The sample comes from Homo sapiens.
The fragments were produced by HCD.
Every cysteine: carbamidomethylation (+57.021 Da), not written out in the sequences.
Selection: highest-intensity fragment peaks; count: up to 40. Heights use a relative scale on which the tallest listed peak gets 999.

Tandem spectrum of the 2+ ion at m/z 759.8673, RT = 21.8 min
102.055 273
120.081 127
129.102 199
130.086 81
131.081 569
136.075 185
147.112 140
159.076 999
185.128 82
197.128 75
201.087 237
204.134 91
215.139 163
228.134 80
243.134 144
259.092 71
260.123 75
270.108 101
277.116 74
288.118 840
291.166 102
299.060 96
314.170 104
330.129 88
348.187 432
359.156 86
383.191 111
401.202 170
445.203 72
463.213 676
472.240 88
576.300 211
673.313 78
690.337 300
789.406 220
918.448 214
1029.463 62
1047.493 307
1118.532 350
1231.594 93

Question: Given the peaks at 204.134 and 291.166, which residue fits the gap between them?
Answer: A residue mass of 87.032, that of serine (S), matches the observed gap of 87.032.

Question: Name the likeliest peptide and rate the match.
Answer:
- SAELAEEVNLN[Deamidated]GSGK: 99%

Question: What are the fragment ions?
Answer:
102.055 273 imm. E
120.081 127 unassigned
129.102 199 y1-H2O
130.086 81 y1-NH3
131.081 569 a2
136.075 185 unassigned
147.112 140 y1
159.076 999 b2
185.128 82 int LA
197.128 75 unassigned
201.087 237 int AE
204.134 91 y2
215.139 163 int EL-CO
228.134 80 int NL
243.134 144 int EL
259.092 71 int EE
260.123 75 a3
270.108 101 b3-H2O
277.116 74 unassigned
288.118 840 b3
291.166 102 y3
299.060 96 unassigned
314.170 104 int AEL
330.129 88 int AEE
348.187 432 y4
359.156 86 unassigned
383.191 111 b4-H2O
401.202 170 b4
445.203 72 y5-H2O
463.213 676 y5
472.240 88 b5
576.300 211 y6
673.313 78 y7-NH3
690.337 300 y7
789.406 220 y8
918.448 214 y9
1029.463 62 unassigned
1047.493 307 y10
1118.532 350 y11
1231.594 93 unassigned